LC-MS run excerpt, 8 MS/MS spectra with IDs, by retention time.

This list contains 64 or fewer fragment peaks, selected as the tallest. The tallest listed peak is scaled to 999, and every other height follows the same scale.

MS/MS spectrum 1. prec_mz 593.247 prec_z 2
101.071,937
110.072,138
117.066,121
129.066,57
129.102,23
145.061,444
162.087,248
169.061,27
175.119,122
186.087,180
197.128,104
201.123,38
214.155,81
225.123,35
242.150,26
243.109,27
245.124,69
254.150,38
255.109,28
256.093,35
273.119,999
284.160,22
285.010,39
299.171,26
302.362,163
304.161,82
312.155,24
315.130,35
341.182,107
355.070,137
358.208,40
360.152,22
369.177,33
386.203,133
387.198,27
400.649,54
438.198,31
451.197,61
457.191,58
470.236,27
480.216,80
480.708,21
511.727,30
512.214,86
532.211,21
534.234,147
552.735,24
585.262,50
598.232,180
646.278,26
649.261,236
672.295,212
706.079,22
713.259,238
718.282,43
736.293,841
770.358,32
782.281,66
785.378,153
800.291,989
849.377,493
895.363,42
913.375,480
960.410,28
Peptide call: SGQLSDM(ox)M(ox)ER (99%)
Modifications: oxidation on M7 and oxidation on M8
Share of listed intensity explained: 78%
Cleavages seen: 8 of 9
Observed mass: 1184.479 Da
Order not fixed by the main ion series: S1-G2
Interpreted peaks: y1 175.12 | y2 304.16 | y3 451.20 | y4 598.23 | y5 713.26 | y6 800.29 | y6++ 400.65 | y7 913.38 | y7++ 457.19 | b2 145.06 | b3 273.12 | b4 386.20 | y3-CH4SO 387.20 | y4-CH4SO 534.23 | y5-CH4SO 649.26 | y6-CH4SO 736.29 | y6-H2O 782.28 | y7-CH4SO 849.38 | y7-H2O 895.36 | y8-H2O++ 512.21 | b3-H2O 255.11 | b3-NH3 256.09 | b4-NH3 369.18 | a2 117.07 | a3 245.12 | a4 358.21 | int GQ 186.09 | int LS 201.12 | int QL-CO 214.16 | int QL 242.15 | int GQL 299.17 | immonium Q 101.07

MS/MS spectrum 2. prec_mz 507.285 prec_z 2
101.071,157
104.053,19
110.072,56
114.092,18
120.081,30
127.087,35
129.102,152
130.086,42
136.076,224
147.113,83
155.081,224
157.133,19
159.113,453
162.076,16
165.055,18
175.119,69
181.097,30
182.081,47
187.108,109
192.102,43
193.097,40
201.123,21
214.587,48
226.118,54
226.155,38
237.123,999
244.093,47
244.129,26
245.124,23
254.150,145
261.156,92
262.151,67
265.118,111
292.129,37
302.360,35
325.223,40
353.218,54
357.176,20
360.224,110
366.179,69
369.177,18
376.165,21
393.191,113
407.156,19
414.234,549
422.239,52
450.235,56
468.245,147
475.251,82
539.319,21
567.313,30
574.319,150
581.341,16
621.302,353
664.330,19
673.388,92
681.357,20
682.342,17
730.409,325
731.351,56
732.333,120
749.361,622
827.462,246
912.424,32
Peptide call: SVPGVVDVNK (99%)
Modifications: none
Share of listed intensity explained: 42%
Cleavages seen: 8 of 9
Organism: Legionella pneumophila
Observed mass: 1012.555 Da
Order not fixed by the main ion series: S1-V2
Interpreted peaks: y1 147.11 | y2 261.16 | y3 360.22 | y4 475.25 | y5 574.32 | y6 673.39 | y7 730.41 | y8 827.46 | y8++ 414.23 | b2 187.11 | b6 539.32 | y1-H2O 129.10 | y1-NH3 130.09 | y2-NH3 244.13 | b5-H2O 422.24 | a2 159.11 | int VPG 254.15 | int VPGV 353.22 | int PGVVD 468.25 | int PGVVDV 567.31
Probably co-isolated: TYQDIMSR (2+), giving y1 175.12 | y2 262.15 | b2 265.12 | y3 393.19 | y5 621.30 | y6 749.36 | y7 912.42

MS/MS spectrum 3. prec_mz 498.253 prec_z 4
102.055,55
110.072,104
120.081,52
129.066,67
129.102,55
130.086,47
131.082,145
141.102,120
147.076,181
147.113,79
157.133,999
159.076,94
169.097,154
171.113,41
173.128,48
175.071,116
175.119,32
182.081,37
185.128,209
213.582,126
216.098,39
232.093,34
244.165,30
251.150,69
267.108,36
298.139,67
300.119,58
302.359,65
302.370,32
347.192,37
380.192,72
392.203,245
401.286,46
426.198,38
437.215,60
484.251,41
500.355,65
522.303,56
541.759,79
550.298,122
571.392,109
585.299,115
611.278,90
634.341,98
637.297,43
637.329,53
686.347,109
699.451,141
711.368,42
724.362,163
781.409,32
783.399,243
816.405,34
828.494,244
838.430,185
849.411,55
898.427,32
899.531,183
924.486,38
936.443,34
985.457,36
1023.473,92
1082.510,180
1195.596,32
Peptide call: AISSGLEHLPSDPTTHAEK (99%)
Modifications: none
Share of listed intensity explained: 54%
Cleavages seen: 12 of 18
Observed mass: 1988.983 Da
Order not fixed by the main ion series: A1-I2, G5-H8, A17-E18
Interpreted peaks: y1 147.11 | y3 347.19 | y4 484.25 | y5 585.30 | y6 686.35 | y7 783.40 | y7++ 392.20 | y8 898.43 | y9 985.46 | y10 1082.51 | y10++ 541.76 | y11 1195.60 | y15++ 816.41 | b2 185.13 | y1-H2O 129.10 | y1-NH3 130.09 | a2 157.13 | a3 244.17 | int SS-CO 147.08 | int GL 171.11 | int SS 175.07 | int SSG 232.09 | int HL 251.15 | int EH 267.11 | int PSD 300.12 | int LEH 380.19 | int GLEH 437.22 | int PTTHAE 637.30 | immonium E 102.06 | immonium H 110.07

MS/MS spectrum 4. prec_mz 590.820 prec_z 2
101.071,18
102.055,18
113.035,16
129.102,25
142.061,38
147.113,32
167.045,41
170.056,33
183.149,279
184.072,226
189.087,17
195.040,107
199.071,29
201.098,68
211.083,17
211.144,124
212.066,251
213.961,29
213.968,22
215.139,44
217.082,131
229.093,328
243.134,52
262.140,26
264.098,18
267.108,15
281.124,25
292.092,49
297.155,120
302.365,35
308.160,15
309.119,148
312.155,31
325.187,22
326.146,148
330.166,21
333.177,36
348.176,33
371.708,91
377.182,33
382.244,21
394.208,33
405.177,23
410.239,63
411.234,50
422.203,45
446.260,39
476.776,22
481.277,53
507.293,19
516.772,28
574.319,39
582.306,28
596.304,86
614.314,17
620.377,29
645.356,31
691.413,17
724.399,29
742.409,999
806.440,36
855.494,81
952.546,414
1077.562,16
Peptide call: NNPLPAQLADK (99%)
Modifications: none
Share of listed intensity explained: 74%
Cleavages seen: 9 of 10
Observed mass: 1179.625 Da
Order not fixed by the main ion series: none
Interpreted peaks: y1 147.11 | y2 262.14 | y3 333.18 | y4 446.26 | y5 574.32 | y6 645.36 | y7 742.41 | y7++ 371.71 | y8 855.49 | y9 952.55 | y9++ 476.78 | b2 229.09 | b3 326.15 | y1-H2O 129.10 | y7-H2O 724.40 | b2-H2O 211.08 | b2-NH3 212.07 | b3-NH3 309.12 | b4-NH3 422.20 | a2 201.10 | prec-NH3++ 582.31 | int PL-CO 183.15 | int PL 211.14 | int PAQ 297.16 | int NPL 325.19 | int LPAQ 410.24 | int PAQLA 481.28 | int PLPAQ 507.29 | int PAQLAD 596.30 | int PLPAQL 620.38 | immonium Q 101.07

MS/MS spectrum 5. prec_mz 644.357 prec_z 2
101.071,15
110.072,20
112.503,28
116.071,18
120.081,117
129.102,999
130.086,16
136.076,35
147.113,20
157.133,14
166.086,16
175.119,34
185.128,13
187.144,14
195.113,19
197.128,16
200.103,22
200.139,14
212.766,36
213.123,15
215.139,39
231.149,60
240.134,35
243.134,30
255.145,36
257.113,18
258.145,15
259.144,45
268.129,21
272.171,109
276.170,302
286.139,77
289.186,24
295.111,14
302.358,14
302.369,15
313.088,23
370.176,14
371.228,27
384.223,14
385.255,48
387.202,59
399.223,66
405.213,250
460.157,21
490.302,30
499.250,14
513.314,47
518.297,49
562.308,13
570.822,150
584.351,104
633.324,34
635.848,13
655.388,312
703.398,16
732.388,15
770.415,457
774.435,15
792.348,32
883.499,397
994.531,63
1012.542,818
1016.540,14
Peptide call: FKEIDAAQLPR (99%)
Modifications: none
Share of listed intensity explained: 68%
Cleavages seen: 10 of 10
Observed mass: 1286.699 Da
Order not fixed by the main ion series: none
Interpreted peaks: y1 175.12 | y2 272.17 | y3 385.26 | y4 513.31 | y5 584.35 | y6 655.39 | y7 770.42 | y8 883.50 | y9 1012.54 | y10++ 570.82 | b2 276.17 | b3 405.21 | b4 518.30 | b5 633.32 | b9 1016.54 | y2-NH3 255.15 | y9-H2O 994.53 | y10-NH3++ 562.31 | b2-NH3 259.14 | b3-H2O 387.20 | a4 490.30 | prec-NH3++ 635.85 | int AQ 200.10 | int EI-CO 215.14 | int KE-H2O 240.13 | int EI 243.13 | int KE 258.15 | int KEI 371.23 | int AAQL 384.22 | immonium Q 101.07 | immonium F 120.08

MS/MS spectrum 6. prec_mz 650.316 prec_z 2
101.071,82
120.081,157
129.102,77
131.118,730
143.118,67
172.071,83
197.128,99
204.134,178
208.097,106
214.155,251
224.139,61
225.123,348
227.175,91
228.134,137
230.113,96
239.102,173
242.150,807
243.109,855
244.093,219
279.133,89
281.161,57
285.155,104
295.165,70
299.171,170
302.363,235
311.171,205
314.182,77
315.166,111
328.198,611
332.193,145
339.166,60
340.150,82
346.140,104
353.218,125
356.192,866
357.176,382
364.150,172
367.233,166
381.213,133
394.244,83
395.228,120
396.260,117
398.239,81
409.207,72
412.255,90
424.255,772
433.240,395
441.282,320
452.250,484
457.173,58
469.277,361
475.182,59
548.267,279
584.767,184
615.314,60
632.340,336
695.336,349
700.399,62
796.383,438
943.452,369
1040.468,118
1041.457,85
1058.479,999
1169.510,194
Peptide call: LQDFTFDTQGK (99%)
Modifications: none
Share of listed intensity explained: 43%
Cleavages seen: 8 of 10
Observed mass: 1298.617 Da
Order not fixed by the main ion series: L1-Q2, G10-K11
Interpreted peaks: y2 204.13 | y3 332.19 | y4 433.24 | y5 548.27 | y6 695.34 | y7 796.38 | y8 943.45 | y9 1058.48 | b2 242.15 | b3 357.18 | y1-H2O 129.10 | y3-H2O 314.18 | y3-NH3 315.17 | y9-H2O 1040.47 | y9-NH3 1041.46 | y10-NH3 1169.51 | y10-H2O++ 584.77 | b2-H2O 224.14 | b2-NH3 225.12 | b3-H2O 339.17 | b3-NH3 340.15 | a2 214.16 | int DFT-H2O 346.14 | int DFT 364.15 | immonium Q 101.07 | immonium F 120.08

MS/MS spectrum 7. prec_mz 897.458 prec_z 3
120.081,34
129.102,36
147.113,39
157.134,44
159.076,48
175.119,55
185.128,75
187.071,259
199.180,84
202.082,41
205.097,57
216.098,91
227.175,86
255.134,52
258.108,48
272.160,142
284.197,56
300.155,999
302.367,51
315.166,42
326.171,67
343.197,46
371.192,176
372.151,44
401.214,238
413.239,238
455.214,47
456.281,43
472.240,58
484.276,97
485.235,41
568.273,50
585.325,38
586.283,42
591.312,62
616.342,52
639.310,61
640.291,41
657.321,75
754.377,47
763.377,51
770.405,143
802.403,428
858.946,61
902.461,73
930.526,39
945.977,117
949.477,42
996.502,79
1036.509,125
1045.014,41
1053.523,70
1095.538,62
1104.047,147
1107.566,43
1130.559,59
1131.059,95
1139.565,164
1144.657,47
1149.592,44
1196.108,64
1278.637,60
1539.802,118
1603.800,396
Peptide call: DAIIATNTSSIPLDEISSVM(ox)SKPER (99%)
Modifications: oxidation on M20
Share of listed intensity explained: 80%
Cleavages seen: 18 of 24
Observed mass: 2689.352 Da
Order not fixed by the main ion series: D1-A2, P12-D14, S18-V19, S21-K22, P23-E24
Interpreted peaks: y1 175.12 | y3 401.21 | y5 616.34 | y6 763.38 | y8 949.48 | y9 1036.51 | y10 1149.59 | y11 1278.64 | y14 1603.80 | y14++ 802.40 | y15++ 858.95 | y16++ 902.46 | y17++ 945.98 | y18++ 996.50 | y19++ 1053.52 | y20++ 1104.05 | y21++ 1139.57 | y22++ 1196.11 | b2 187.07 | b3 300.16 | b4 413.24 | b5 484.28 | b6 585.33 | y14-CH4SO 1539.80 | y14-CH4SO++ 770.41 | y19-NH3++ 1045.01 | y20-NH3++ 1095.54 | y21-CH4SO++ 1107.57 | y21-H2O++ 1130.56 | y21-NH3++ 1131.06 | a2 159.08 | a3 272.16 | a5 456.28 | int AI-CO 157.13 | int AI 185.13 | int II-CO 199.18 | int TN 216.10 | int II 227.18 | int PLD 326.17 | int PLDE 455.21

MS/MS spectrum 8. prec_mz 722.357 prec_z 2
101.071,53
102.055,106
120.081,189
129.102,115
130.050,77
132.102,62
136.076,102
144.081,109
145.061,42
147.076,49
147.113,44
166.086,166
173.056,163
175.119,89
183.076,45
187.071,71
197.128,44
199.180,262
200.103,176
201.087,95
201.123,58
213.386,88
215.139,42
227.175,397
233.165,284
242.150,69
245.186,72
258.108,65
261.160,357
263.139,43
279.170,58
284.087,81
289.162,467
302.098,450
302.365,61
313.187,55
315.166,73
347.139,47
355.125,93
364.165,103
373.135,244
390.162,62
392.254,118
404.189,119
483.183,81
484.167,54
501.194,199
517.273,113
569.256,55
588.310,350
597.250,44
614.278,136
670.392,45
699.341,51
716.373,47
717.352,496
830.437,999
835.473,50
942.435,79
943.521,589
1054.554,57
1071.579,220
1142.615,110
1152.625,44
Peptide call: DGEAQIIEALDNR (99%)
Modifications: none
Share of listed intensity explained: 71%
Cleavages seen: 11 of 12
Observed mass: 1442.699 Da
Order not fixed by the main ion series: D1-G2
Interpreted peaks: y1 175.12 | y2 289.16 | y3 404.19 | y4 517.27 | y5 588.31 | y6 717.35 | y7 830.44 | y8 943.52 | y9 1071.58 | y10 1142.62 | b2 173.06 | b3 302.10 | b4 373.14 | b5 501.19 | b6 614.28 | y6-H2O 699.34 | y9-NH3 1054.55 | b3-H2O 284.09 | b4-H2O 355.13 | b5-H2O 483.18 | b5-NH3 484.17 | b6-NH3 597.25 | a2 145.06 | int EA-H2O 183.08 | int GE 187.07 | int II-CO 199.18 | int AQ 200.10 | int EA 201.09 | int II 227.18 | int QI 242.15 | int GEA 258.11 | int AQI 313.19 | immonium Q 101.07 | immonium E 102.06

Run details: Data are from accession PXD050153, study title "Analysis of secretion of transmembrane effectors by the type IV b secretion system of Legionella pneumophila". Sample species: Legionella pneumophila. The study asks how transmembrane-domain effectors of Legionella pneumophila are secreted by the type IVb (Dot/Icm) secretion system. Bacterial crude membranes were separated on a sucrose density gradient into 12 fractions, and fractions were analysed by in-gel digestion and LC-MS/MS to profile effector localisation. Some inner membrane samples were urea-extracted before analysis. The digestion used trypsin. Recorded with HCD fragmentation (instrument: Q Exactive).